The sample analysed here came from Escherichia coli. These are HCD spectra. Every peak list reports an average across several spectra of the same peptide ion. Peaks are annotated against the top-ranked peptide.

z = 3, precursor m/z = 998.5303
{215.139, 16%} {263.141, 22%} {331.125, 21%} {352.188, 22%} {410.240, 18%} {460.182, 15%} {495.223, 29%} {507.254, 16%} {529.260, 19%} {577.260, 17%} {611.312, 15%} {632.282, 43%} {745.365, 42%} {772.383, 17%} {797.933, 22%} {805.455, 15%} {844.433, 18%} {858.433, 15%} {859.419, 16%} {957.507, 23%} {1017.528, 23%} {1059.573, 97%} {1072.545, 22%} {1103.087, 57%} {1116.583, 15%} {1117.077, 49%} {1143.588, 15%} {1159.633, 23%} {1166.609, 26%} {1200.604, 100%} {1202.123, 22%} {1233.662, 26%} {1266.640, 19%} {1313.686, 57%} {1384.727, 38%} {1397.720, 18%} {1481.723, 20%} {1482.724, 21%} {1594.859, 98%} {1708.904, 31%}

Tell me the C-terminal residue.
Lysine [K].

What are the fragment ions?
495.223 y4
632.282 y5
745.365 y6
844.433 y7
1072.545 y9
1143.588 y10
1200.604 y11
1313.686 y12
1384.727 y13
1594.859 y15
797.933 y15(2+)
1708.904 y16
1059.573 y20(2+)
1103.087 y21(2+)
1159.633 y22(2+)
529.260 b5
772.383 b7-NH3
858.433 b8-H2O
859.419 b8-NH3
331.125 int. DNT
410.240 int. PALQ

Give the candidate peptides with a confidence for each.
* VVDNTFLSPALQNPLALGADLVLHSC(cam)TK 0.99